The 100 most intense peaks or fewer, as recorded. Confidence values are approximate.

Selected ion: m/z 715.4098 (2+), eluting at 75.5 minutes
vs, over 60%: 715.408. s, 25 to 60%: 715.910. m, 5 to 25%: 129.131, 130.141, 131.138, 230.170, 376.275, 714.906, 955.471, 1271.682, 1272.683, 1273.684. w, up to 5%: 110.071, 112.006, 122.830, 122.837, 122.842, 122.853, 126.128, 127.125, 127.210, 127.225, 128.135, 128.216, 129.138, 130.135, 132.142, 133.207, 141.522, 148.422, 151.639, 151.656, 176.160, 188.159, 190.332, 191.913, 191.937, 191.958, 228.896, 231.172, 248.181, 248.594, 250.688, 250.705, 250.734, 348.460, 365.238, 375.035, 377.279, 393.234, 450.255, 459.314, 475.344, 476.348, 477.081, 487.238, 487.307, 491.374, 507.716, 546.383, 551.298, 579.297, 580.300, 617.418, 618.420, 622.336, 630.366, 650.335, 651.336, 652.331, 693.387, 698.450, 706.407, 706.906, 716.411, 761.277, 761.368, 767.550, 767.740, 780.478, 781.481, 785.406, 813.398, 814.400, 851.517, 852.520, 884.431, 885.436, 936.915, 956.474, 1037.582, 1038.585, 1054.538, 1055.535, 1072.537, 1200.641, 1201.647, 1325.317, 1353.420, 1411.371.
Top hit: [TMT6plex]-YGEAYAAVK[TMT6plex]
Posterior probability: 99%
Modified residues: a TMT 6/10/11-plex tag on the N-terminus and a TMT 6/10/11-plex tag on K9 | Elemental formula: C61[13C]8H106N12[15N]2O18 | Error: +2.2 ppm | Cleavages seen: 8 of 8 | Taxon: Lacticaseibacillus rhamnosus | Precursor neutral mass: 1428.805 Da | Stretches of unproven order: none
Fragment annotation: 715.408 precursor 2+, 715.910 precursor 2+ isotope, 129.131 reporter ion, 130.141 reporter ion, 131.138 reporter ion, 230.170 whole tag, 376.275 y1, 955.471 b7, 1037.582 y8, 884.431 b6, 617.418 y4, 579.297 b3, 393.234 b1, 650.335 b4, 813.398 b5, 716.411 precursor 2+ 2nd isotope, 780.478 y5, 546.383 y3, 475.344 y2, 851.517 y6, 1054.538 b8, 130.135 reporter ion, 1055.535 b8 isotope, 377.279 y1 isotope, 956.474 b7 isotope, 450.255 b2, 814.400 b5 isotope, 706.407 precursor-H2O 2+, 128.135 reporter ion, 365.238 a1, 885.436 b6 isotope, 852.520 y6 isotope, 1038.585 y8 isotope, 132.142 reporter ion isotope, 127.125 reporter ion, 651.336 b4 isotope, 129.138 reporter ion, 785.406 a5, 622.336 a4, 551.298 a3, 580.300 b3 isotope, 781.481 y5 isotope, 476.348 y2 isotope, 618.420 y4 isotope, 706.906 precursor-H2O 2+ isotope, 126.128 reporter ion, 231.172 whole tag isotope

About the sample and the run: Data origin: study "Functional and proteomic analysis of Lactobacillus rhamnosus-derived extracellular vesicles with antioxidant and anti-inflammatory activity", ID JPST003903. Sampled organism(s): Lacticaseibacillus rhamnosus. Vesicles lysed in 8 M urea, reduced with DTT, alkylated with iodoacetamide, trypsin digested, C18 desalted, TMT 6-plex labelled and pooled; nano-LC on PepMap C18 50 cm, 180 min gradient, Orbitrap Exploris 480. Sample conditions: strain: BS-Pro-8 (KCTC 15876BP); material: bacterial vesicles (extracellular vesicles and cell-derived vesicles, pooled); method: TMT 6-plex, nano-LC C18, Orbitrap Exploris 480; tmt channels: extracellular vesicles and cell-derived vesicles. Digestion was done with trypsin. Dissociation method: HCD.